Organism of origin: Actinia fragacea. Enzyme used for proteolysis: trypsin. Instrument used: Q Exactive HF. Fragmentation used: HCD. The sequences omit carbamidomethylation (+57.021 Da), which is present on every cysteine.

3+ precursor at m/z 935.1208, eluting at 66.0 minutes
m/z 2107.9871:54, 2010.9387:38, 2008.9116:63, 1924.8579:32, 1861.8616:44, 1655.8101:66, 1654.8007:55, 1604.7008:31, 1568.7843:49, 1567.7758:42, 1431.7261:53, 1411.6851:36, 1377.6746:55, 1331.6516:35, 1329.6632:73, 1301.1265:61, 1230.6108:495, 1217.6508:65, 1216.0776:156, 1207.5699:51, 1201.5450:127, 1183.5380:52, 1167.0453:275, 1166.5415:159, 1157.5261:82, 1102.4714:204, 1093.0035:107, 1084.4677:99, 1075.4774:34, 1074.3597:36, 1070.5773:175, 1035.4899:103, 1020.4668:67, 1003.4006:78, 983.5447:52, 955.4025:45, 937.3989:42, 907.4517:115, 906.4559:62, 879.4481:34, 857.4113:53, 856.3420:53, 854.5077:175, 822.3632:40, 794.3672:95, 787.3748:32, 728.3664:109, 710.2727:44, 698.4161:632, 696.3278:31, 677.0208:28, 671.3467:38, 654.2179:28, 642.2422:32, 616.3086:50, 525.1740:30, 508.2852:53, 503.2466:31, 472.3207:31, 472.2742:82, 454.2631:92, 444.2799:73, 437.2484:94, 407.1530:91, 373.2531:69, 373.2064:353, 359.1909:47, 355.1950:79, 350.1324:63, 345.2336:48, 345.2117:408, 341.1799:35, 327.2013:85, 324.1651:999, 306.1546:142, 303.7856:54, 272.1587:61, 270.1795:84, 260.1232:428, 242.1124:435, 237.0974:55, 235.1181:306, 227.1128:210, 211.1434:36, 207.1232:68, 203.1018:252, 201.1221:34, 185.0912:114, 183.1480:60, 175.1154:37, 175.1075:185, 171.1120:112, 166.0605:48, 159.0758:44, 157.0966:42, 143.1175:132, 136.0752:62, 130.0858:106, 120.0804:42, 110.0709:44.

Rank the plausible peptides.
TTGIVFDSGDGVSHTVPIYEGYALPHA, almost certain, 99%

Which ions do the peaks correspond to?
* 110.0709 = Imm-H
* 120.0804 = Imm-F
* 136.0752 = Imm-Y
* 143.1175 = internal GI-CO
* 157.0966 = internal GV
* 159.0758 = internal TG
* 171.1120 = internal GI
* 175.1075 = a2
* 183.1480 = internal PI-CO
* 185.0912 = b2-H2O
* 201.1221 = internal TV
* 203.1018 = b2
* 207.1232 = internal PH-CO
* 211.1434 = internal PI
* 227.1128 = y2
* 235.1181 = internal PH
* 242.1124 = b3-H2O
* 260.1232 = b3
* 270.1795 = internal GIV
* 272.1587 = internal TGI
* 306.1546 = y3-H2O
* 324.1651 = y3
* 345.2117 = a4
* 350.1324 = internal FDS
* 355.1950 = b4-H2O
* 373.2064 = b4
* 407.1530 = internal FDSG
* 437.2484 = y4
* 444.2799 = a5
* 454.2631 = b5-H2O
* 472.2742 = b5
* 503.2466 = internal PIYE
* 508.2852 = y5
* 671.3467 = y6
* 728.3664 = y7
* 787.3748 = b16^2+
* 857.4113 = y8
* 1020.4668 = y9
* 1035.4899 = y20^2+
* 1093.0035 = y21^2+
* 1157.5261 = y22-H2O^2+
* 1166.5415 = y22^2+
* 1167.0453 = y22^2+ M+1
* 1216.0776 = y23^2+
* 1230.6108 = y11
* 1301.1265 = y25^2+
* 1567.7758 = y14
* 1568.7843 = y14 M+1
* 1654.8007 = y15
* 1655.8101 = y15 M+1

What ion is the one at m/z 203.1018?
What appears at m/z 203.1018 is b2, namely the first 2 residues (TT), charge 1+.

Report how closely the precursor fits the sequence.
We calculate m/z 935.1240, so the error is -3.4 ppm.

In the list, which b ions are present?
b2, b3, b4, b5 and b16.

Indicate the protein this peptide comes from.
Actin, cytoplasmic-like (LOC116301916, A0A6P8IJM9, Actinia tenebrosa), residues 149 to 175.